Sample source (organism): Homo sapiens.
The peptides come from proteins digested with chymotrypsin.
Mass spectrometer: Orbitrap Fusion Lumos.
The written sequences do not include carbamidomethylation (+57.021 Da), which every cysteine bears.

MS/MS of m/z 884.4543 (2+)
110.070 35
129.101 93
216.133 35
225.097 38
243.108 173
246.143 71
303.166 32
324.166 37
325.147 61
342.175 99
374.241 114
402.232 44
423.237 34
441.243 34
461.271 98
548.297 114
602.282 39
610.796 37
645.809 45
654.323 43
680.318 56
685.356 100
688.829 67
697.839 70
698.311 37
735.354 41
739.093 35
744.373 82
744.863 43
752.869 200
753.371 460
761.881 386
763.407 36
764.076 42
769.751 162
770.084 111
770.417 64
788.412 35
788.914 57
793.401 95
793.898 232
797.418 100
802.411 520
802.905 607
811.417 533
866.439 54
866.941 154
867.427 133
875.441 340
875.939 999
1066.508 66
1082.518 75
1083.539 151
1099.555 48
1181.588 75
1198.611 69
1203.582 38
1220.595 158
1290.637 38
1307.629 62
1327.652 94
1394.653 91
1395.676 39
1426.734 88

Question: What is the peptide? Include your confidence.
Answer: QNVVEVREEHSSKVQ, 99%

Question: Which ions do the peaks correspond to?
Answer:
- y2, 246.143
- y3, 374.241
- y4, 461.271
- y5, 548.297
- y6, 685.356
- y9, 1099.555
- y10, 1198.611
- y11, 1327.652
- y12, 1426.734
- y13++, 763.407
- b2, 243.108
- b3, 342.175
- b4, 441.243
- b9, 1083.539
- b10, 1220.595
- b10++, 610.796
- b11, 1307.629
- b11++, 654.323
- b12, 1394.653
- b12++, 697.839
- b13++, 761.881
- b14++, 811.417
- y9-NH3, 1082.518
- y10-NH3, 1181.588
- b2-H2O, 225.097
- b3-H2O, 324.166
- b3-NH3, 325.147
- b4-H2O, 423.237
- b9-NH3, 1066.508
- b10-NH3, 1203.582
- b10-NH3++, 602.282
- b11-NH3++, 645.809
- b12-H2O++, 688.829
- b13-H2O++, 752.869
- b13-NH3++, 753.371
- b14-H2O++, 802.411
- b14-NH3++, 802.905
- parent-H2O++, 875.441
- parent-NH3++, 875.939
- SK internal, 216.133
- SSK internal, 303.166
- SSKV internal, 402.232
- immonium H, 110.070

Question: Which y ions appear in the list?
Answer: y2, y3, y4, y5, y6, y9, y10, y11, y12 and y13.

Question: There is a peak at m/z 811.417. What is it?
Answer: The peak at m/z 811.417 is assigned to b14++, which represents the first 14 residues (QNVVEVREEHSSKV), charge 2+.